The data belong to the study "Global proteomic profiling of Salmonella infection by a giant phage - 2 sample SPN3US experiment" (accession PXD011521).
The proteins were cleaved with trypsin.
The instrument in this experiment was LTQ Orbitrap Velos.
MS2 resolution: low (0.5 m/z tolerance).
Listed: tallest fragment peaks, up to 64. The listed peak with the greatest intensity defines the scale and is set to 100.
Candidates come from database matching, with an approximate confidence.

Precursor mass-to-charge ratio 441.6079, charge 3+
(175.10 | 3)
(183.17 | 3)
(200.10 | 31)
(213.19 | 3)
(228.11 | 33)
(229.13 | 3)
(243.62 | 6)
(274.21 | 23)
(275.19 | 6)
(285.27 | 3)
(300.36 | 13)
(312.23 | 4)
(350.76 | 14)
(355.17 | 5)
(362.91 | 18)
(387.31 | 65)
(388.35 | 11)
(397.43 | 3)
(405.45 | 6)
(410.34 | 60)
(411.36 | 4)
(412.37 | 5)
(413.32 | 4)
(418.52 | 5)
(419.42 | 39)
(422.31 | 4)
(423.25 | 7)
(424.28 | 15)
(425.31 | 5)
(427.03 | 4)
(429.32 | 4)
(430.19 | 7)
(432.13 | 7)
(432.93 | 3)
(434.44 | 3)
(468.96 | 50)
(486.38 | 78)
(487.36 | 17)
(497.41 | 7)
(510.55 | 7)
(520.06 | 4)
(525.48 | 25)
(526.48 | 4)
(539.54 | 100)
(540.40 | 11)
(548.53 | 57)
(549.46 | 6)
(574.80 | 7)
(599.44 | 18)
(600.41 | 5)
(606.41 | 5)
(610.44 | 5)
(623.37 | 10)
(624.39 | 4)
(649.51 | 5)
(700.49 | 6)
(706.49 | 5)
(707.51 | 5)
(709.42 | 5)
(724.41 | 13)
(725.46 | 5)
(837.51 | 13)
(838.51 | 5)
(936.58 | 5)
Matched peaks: y1 175.10 | a2 200.10 | b2 228.11 | y2 274.21 | b3 285.27 | y5^2 300.36 | b7^2 312.23 | y6^2 350.76 | b8^2 362.91 | y3 387.31 | y3 iso1 388.35 | b9-H2O^2 410.34 | b9^2 419.42 | b10^2 468.96 | y4 486.38 | y4 iso1 487.36 | b11^2 525.48 | y11-H2O^2 539.54 | y11^2 548.53 | y5 599.44 | y5 iso1 600.41 | b7 623.37 | b7 iso1 624.39 | y6 700.49 | b8 724.41 | b8 iso1 725.46 | b9 837.51 | b9 iso1 838.51 | b10 936.58
Call: NIGPAGLTLVIVR
Confidence: fair
Could also be: NIGPAGLTIVIVR (speculative)
Leucine and isoleucine cannot be told apart here.
Observed mass: 1321.802 Da